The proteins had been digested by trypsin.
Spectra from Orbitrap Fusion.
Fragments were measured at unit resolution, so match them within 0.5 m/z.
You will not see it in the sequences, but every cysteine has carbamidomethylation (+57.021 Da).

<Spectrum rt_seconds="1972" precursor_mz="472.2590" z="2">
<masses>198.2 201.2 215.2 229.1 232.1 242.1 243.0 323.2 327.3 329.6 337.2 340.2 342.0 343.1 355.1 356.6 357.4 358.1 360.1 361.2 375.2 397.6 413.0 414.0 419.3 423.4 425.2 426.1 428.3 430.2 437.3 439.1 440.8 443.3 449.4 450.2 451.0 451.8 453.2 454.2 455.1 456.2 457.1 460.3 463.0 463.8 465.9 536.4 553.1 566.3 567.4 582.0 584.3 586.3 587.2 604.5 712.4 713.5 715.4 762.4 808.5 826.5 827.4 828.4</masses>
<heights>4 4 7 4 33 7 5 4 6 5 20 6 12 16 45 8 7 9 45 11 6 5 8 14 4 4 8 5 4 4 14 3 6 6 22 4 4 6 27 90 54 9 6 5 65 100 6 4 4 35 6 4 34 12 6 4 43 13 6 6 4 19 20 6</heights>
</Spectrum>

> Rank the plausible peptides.
- EVELLQNV (confidence 99%)

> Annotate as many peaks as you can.
- a2, 201.2
- b2, 229.1
- y2, 232.1
- y3-NH3, 343.1
- b3, 358.1
- y3, 360.1
- y3 isotope, 361.2
- b4-H2O, 453.2
- parent-H2O(2+), 463.0
- b5-H2O, 566.3
- b5-H2O isotope, 567.4
- b5, 584.3
- y5, 586.3
- y5 isotope, 587.2
- b6, 712.4
- b6 isotope, 713.5
- y6, 715.4
- b7, 826.5